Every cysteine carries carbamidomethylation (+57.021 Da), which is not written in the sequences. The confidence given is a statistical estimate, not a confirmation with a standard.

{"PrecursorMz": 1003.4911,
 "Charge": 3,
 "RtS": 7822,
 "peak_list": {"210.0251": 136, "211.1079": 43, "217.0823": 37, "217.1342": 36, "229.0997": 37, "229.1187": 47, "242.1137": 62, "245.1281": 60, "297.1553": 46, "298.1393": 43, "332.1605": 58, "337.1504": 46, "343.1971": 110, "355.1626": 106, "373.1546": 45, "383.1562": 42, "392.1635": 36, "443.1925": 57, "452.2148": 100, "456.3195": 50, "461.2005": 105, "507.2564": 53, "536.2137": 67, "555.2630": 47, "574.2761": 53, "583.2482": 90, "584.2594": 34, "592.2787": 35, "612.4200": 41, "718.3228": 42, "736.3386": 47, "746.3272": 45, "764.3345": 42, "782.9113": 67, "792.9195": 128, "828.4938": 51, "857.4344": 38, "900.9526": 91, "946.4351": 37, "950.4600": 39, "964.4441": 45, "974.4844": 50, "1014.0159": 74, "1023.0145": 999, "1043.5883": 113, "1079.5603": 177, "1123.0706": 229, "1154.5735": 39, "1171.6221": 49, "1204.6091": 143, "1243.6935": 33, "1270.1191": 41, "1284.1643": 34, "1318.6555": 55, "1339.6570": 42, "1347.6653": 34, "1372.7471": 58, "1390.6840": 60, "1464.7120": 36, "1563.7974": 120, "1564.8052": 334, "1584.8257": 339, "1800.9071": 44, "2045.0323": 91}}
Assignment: EVSGPMYSLPFSEPDESISQSERPVLK
Probability correct: 0.99
Competing matches: none in contention
PTMs: none
Error: +1.0 ppm
Cleavages seen: 17 of 26
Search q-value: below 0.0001
Precursor neutral mass: 3007.451 Da
Fragment assignments: y(4) 456.3195; y(5) 612.4200; y(7) 828.4938; y(9) 1043.5883; y(11) 1243.6935; y(12) 1372.7471; y(14) 1584.8257; y(14) 2+ 792.9195; y(15) 2+ 857.4344; y(16) 1800.9071; y(16) 2+ 900.9526; y(17) 2+ 974.4844; y(18) 2045.0323; y(18) 2+ 1023.0145; y(19) 2+ 1079.5603; y(20) 2+ 1123.0706; y(21) 2+ 1204.6091; y(22) 2+ 1270.1191; y(23) 2+ 1318.6555; y(25) 2+ 1390.6840; b(2) 229.1187; b(7) 764.3345; b(9) 964.4441; y(18)-H2O 2+ 1014.0159; b(2)-H2O 211.1079; b(3)-H2O 298.1393; b(4)-H2O 355.1626; b(5)-H2O 452.2148; b(6)-H2O 583.2482; b(7)-H2O 746.3272; b(9)-H2O 946.4351; a(7) 736.3386; SE internal 217.0823; PF-CO internal 217.1342; PM internal 229.0997; SGP internal 242.1137; PF internal 245.1281; PFS internal 332.1605; SGPM internal 373.1546; PMY internal 392.1635; PFSE internal 461.2005; PMYSL internal 592.2787

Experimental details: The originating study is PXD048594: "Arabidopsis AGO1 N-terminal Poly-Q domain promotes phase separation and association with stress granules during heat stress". Sample: Arabidopsis thaliana. The sample: material: seedlings, GFP immunoprecipitate. Peptides were produced with trypsin as the protease. The data come from Q Exactive Plus.